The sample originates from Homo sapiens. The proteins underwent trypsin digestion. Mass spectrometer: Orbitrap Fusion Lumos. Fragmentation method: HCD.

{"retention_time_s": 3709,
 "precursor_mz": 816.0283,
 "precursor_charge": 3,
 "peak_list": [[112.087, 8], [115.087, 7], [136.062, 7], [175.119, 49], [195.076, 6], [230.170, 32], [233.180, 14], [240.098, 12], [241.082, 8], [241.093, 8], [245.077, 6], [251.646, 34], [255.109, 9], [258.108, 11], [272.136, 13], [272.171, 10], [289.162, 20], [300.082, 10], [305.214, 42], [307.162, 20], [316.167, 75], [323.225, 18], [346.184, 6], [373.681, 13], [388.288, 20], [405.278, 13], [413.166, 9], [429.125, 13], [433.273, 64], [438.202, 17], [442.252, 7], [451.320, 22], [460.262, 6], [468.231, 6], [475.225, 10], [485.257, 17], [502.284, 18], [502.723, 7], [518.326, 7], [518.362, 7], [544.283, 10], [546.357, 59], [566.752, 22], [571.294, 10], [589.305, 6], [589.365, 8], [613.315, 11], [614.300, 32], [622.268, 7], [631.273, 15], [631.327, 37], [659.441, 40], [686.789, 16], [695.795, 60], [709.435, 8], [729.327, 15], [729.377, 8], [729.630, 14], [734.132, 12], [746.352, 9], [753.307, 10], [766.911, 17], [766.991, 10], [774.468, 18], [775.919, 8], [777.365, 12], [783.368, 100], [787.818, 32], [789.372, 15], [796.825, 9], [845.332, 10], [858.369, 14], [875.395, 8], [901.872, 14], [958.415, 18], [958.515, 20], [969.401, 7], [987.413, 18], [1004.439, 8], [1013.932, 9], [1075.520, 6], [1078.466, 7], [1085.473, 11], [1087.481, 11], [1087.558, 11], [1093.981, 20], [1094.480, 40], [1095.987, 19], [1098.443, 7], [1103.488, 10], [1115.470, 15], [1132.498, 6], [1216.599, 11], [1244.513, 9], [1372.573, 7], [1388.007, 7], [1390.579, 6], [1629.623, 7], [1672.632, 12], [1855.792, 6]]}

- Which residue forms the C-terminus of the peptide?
  R, that is, arginine.

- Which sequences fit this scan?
  #1 (tmtpro)-QLLDS(ph)DEEQEEDEGRNR (very strong, 99%)

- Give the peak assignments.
  112.087 = imm R-NH3; 175.119 = y1; 240.098 = internal EQ-H2O; 245.077 = internal DE; 251.646 = y4++; 258.108 = internal EQ; 272.136 = y2-NH3; 289.162 = y2; 305.214 = intact tag; 307.162 = y5-H2O++; 316.167 = y5++; 373.681 = y6++; 405.278 = a1; 433.273 = b1; 438.202 = y7++; 485.257 = y4-NH3; 502.284 = y4; 502.723 = y8++; 518.362 = a2; 546.357 = b2; 566.752 = y9++; 613.315 = y5-H2O; 614.300 = y5-NH3; 622.268 = y10-H2O++; 631.273 = y10++; 631.327 = y5; 659.441 = b3; 686.789 = y11-H2O++; 695.795 = y11++; 729.327 = y6-NH3; 746.352 = y6; 753.307 = y12++; 774.468 = b4; 783.368 = parent-H3PO4+++; 787.818 = y13-H3PO4++; 845.332 = y14-H3PO4++; 858.369 = y7-NH3; 875.395 = y7; 901.872 = y15-H3PO4++; 958.415 = y16-H3PO4++; 958.515 = b6-H3PO4; 987.413 = y8-NH3; 1004.439 = y8; 1087.558 = b7-H3PO4; 1115.470 = y9-NH3; 1132.498 = y9; 1216.599 = b8-H3PO4; 1244.513 = y10-NH3; 1372.573 = y11-H2O; 1390.579 = y11

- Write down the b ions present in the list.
  b1, b2, b3 and b4.

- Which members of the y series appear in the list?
  y1, y2, y4, y5, y6, y7, y8, y9, y10, y11 and y12.

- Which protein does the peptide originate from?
  Protein timeless homolog (TIMELESS, Q9UNS1), residues 1169 to 1185.